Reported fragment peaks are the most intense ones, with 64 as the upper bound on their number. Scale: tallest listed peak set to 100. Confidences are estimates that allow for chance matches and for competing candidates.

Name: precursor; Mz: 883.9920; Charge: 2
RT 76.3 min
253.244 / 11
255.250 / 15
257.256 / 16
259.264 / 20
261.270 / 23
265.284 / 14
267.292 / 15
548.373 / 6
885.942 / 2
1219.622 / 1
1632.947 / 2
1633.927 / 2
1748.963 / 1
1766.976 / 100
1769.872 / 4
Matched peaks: {"p": 1766.976, "y2": 548.373, "b10": 1219.622}
What it could be: {"[TMTpro]-GPTSASGDEIPK[TMTpro]": "60%", "none of these": "40%"}
Measured neutral mass: 1765.969 Da

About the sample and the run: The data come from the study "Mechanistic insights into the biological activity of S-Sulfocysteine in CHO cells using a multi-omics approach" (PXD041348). Material from Cricetulus griseus was analysed. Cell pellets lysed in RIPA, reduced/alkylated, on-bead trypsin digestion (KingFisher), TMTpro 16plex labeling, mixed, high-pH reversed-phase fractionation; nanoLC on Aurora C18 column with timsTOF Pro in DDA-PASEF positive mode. Recorded for this sample: run type: fraction series; strain: CHO-K1 GS; material: cells; extract: tryptic peptides, high pH reversed-phase fraction; fraction: fraction 2. The peptides come from proteins digested with trypsin. The mass spectrometer used for acquisition was timsTOF Pro.